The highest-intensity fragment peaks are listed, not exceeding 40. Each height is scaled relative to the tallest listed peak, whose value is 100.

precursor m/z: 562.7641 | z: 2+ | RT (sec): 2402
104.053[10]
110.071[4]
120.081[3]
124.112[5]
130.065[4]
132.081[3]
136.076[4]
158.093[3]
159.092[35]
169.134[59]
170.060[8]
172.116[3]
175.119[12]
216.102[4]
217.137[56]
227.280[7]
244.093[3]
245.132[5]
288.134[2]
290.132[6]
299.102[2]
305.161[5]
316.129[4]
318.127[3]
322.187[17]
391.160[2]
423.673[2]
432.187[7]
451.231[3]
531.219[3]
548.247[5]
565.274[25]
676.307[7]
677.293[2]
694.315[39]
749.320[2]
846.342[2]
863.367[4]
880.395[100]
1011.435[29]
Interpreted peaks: [(175.119, "y_1"), (322.187, "y_2"), (451.231, "y_3"), (565.274, "y_4"), (694.315, "y_5"), (880.395, "y_6"), (1011.435, "y_7"), (245.132, "b_2"), (158.093, "y_1-NH3"), (305.161, "y_2-NH3"), (548.247, "y_4-NH3"), (676.307, "y_5-H2O"), (677.293, "y_5-NH3"), (863.367, "y_6-NH3"), (432.187, "y_6-NH3++"), (217.137, "a_2"), (244.093, "internal EN"), (288.134, "internal WE-CO"), (290.132, "internal MW-CO"), (316.129, "internal WE"), (318.127, "internal MW"), (391.160, "internal NEF"), (104.053, "immonium M"), (120.081, "immonium F"), (159.092, "immonium W")]
Candidates: {"IMWENEFR": "high"}
Mods: none; Molecular formula: C51H73N13O14S; Theoretical neutral mass: 1123.5121 Da; Precursor error: +1.4 ppm; Matched intensity: 78%; Bond coverage: 7 of 7; Neutral mass: 1123.514 Da

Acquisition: Proteins were cut into peptides with trypsin. MS/MS fragmentation: HCD.